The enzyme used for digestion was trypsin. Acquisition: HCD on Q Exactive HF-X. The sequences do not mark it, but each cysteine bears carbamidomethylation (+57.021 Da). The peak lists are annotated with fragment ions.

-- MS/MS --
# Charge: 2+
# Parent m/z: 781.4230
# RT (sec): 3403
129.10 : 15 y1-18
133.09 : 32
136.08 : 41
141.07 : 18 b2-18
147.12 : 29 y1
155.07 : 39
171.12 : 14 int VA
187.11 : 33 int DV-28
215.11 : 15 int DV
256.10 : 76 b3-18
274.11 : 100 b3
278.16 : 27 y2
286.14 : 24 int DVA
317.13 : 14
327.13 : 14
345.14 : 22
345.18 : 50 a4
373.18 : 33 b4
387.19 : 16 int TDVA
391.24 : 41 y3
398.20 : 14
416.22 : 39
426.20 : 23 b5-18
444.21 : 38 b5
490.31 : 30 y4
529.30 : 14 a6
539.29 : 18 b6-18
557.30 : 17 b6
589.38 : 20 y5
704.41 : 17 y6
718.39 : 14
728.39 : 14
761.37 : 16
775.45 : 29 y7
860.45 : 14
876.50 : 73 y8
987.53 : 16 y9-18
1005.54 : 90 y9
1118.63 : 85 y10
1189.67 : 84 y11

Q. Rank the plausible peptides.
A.
  GTDVALETADVVLMK [0.99]